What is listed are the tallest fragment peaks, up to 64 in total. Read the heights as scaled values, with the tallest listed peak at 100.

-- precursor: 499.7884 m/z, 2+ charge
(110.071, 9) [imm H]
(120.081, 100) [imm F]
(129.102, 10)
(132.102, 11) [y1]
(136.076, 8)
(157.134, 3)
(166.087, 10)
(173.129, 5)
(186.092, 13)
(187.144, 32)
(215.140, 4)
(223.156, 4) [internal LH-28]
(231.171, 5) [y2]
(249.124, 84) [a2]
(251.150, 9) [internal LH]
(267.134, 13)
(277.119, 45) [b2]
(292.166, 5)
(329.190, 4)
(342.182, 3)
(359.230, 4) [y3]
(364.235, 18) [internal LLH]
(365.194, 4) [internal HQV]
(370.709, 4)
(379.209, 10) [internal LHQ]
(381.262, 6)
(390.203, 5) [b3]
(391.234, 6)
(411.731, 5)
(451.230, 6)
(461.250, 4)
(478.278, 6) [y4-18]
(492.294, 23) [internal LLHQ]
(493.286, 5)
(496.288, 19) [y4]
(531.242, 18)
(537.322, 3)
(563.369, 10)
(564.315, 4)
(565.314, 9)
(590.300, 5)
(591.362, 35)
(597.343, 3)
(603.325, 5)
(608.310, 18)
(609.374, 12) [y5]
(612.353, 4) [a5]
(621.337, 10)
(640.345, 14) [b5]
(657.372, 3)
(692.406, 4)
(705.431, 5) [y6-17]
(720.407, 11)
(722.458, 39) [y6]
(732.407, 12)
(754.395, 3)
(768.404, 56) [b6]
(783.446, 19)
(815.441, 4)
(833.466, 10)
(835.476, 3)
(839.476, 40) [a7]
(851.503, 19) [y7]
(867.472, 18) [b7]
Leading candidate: FELLHQVL
Assignment confidence: 99%
Mods: none | Monoisotopic mass: 997.5597 Da | Error: +2.6 ppm | Bond coverage: 7 of 7 | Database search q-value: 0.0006 | Organism: Homo sapiens | Neutral mass: 997.562 Da

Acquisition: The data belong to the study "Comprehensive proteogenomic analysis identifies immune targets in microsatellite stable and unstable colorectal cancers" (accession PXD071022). Source organism: Homo sapiens. Conditions of this sample: material: primary tumor tissue (colon); clinical group: colorectal adenocarcinoma; extract: HLA class I peptides (W6/32 immunoprecipitation). Enzyme field: none; sample not digested. What were the spectra measured on? Orbitrap Ascend.